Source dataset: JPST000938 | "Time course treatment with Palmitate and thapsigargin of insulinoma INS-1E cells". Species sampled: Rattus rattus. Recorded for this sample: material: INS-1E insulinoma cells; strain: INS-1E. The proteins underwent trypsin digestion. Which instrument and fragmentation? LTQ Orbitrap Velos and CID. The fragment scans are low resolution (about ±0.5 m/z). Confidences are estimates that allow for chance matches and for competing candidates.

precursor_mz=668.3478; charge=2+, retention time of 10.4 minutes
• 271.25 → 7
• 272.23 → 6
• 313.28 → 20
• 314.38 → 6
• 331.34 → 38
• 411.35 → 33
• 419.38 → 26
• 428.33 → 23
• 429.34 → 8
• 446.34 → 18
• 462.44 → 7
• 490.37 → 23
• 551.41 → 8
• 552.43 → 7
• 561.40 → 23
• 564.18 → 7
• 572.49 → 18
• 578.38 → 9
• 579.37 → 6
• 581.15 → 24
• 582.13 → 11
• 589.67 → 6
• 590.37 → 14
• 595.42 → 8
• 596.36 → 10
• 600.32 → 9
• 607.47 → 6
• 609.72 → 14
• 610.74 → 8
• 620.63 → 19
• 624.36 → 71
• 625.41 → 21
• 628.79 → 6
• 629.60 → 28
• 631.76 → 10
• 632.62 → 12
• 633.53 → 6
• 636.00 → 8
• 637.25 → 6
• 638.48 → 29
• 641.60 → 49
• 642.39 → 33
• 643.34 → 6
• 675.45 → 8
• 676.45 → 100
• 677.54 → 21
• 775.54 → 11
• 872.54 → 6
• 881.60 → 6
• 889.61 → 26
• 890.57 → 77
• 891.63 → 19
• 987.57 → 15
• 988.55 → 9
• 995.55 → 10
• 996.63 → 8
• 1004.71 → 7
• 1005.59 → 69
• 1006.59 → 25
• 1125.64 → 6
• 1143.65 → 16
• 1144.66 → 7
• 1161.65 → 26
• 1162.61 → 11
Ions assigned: 331.34 y2, 446.34 y3, 419.38 b1, 490.37 b2, 676.45 b4, 890.57 b6, 1005.59 b7, 1161.65 b8, 313.28 y2-H2O, 428.33 y3-H2O, 872.54 b6-H2O, 987.57 b7-H2O, 1143.65 b8-H2O, 462.44 a2, 561.40 y4 or b3, 775.54 b5 or y6, 677.54 b4 isotope, 891.63 b6 isotope, 1006.59 b7 isotope, 1162.61 b8 isotope
Putative peptide: (+304.21)-NAADVDDRR (confidence 99%)
Molecular formula: C46[13C]7H90N19[15N]O20 | Calculated mass: 1334.6845 Da | Bonds covered: 6 of 8 | Residues whose order the peaks leave open: A3-D4, V5-D6